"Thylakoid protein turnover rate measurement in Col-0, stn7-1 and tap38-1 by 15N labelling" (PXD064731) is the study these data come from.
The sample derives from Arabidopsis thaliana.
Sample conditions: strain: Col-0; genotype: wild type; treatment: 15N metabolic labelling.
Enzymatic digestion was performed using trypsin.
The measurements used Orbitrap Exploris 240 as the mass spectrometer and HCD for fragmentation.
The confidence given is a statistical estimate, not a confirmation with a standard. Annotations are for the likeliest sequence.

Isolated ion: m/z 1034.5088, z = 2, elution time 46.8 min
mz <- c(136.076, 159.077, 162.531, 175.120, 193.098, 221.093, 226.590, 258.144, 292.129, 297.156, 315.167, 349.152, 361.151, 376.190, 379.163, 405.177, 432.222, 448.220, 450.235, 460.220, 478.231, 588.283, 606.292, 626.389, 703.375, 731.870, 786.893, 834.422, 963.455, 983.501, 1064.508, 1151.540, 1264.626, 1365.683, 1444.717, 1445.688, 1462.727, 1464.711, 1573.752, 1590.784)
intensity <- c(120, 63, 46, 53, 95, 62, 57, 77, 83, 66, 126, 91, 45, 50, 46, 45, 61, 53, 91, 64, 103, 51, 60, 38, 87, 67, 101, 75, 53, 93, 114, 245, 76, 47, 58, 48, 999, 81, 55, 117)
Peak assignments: 1462.727 (y13) | 1151.540 (y10) | 315.167 (b4) | 136.076 (imm Y) | 1590.784 (y14) | 1064.508 (y9) | 478.231 (b5) | 786.893 (y14-18^2) | 193.098 (internal GY-28) | 349.152 (internal GYQ) | 450.235 (a5) | 703.375 (y6) | 292.129 (internal YQ) | 258.144 (b3) | 1264.626 (y11) | 834.422 (y7) | 731.870 (y13^2) | 297.156 (b4-18) | 460.220 (b5-18) | 159.077 (b2) | 221.093 (internal GY) | 432.222 (y3) | 606.292 (b6) | 1444.717 (y13-18) | 1573.752 (y14-17) | 448.220 (internal VGYQ) | 963.455 (y8) | 175.120 (y1) | 588.283 (b6-18) | 1445.688 (y13-17) | 1365.683 (y12)
Assignment: SAVGYQPTLSTEMGTLQER 99%
Modifications: none; Matched intensity: 87%; Cleavages seen: 14 of 18; From protein: ATP synthase subunit beta, chloroplastic (atpB, P19366); Species: Arabidopsis thaliana; Measured neutral mass: 2067.003 Da; Stretches of unproven order: S1-A2, G14-L16, Q17-E18